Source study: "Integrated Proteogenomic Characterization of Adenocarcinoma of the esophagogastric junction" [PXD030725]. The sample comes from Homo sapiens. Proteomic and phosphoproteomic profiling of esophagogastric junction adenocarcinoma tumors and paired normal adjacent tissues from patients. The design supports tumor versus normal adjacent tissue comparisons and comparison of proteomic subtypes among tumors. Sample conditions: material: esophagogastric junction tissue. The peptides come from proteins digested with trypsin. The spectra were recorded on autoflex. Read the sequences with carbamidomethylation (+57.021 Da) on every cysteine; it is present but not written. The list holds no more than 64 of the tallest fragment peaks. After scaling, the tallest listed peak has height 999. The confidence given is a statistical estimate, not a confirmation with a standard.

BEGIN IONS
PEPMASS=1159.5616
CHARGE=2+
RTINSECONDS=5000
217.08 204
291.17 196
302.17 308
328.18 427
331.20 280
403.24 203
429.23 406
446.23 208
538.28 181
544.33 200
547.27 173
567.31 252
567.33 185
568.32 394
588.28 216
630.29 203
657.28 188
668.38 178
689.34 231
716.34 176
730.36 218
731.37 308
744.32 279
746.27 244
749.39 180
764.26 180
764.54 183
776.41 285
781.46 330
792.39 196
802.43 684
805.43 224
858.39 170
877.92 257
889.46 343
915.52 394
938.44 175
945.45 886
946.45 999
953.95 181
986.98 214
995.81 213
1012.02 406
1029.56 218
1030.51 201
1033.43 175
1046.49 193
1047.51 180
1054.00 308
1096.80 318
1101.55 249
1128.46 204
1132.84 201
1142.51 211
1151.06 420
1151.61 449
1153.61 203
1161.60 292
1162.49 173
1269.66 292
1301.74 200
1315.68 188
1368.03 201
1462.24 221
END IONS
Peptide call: VLDTPYLLNEDWEYYLSGK - 90%
Mods: none | Elemental formula: C109H156N22O34 | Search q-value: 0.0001 | Measured neutral mass: 2317.109 Da
Peak labels:
| m/z | ion |
|---|---|
| 945.45 | y15++ |
| 802.43 | b7 |
| 1151.06 | precursor-NH3++ |
| 429.23 | b4 |
| 915.52 | b8 |
| 567.31 | y5 |
| 689.34 | b6 |
| 1029.56 | b9 |
| 986.98 | y16-H2O++ |
| 1142.51 | y9-H2O |
| 291.17 | y3 |